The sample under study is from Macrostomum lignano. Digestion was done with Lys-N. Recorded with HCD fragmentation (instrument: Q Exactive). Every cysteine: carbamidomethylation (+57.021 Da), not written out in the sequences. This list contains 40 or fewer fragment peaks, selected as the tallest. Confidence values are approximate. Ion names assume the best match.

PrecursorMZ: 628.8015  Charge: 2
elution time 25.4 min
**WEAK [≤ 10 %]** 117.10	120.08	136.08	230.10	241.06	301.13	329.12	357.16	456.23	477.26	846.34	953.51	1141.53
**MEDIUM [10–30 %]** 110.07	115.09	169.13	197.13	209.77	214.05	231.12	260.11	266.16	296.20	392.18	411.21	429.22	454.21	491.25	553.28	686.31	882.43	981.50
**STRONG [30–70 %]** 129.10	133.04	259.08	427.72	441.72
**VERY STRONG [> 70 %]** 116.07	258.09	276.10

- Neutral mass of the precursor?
  1255.588 Da, i.e. (m/z − 1.00728) × 2.

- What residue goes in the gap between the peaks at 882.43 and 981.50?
  Subtraction gives 99.07, which matches the residue mass of valine (V) (99.07).

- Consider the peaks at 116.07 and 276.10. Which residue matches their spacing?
  The spacing of 160.03 matches cysteine (C) with carbamidomethylation, whose residue mass is 160.03.

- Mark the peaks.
  y1 (116.07), y2 (276.10), b2 (266.16), b3 (429.22), b5 (686.31), b6++ (392.18), b7 (882.43), b7++ (441.72), b8 (981.50), b8++ (491.25), b9 (1141.53), y2-H2O (258.09), y3-H2O (357.16), y4-H2O (456.23), b3-H2O (411.21), a8 (953.51), int. PV-CO (169.13), int. PV (197.13), int. VC (260.11), int. PVV (296.20), int. HY (301.13), int. PCPV (454.21), int. PCPVV (553.28), H immonium (110.07), C(cam) immonium (133.04), Y immonium (136.08)

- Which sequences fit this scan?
  1. KHYPCPVVCP 99%

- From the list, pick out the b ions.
  b2, b3, b5, b6, b7, b8 and b9.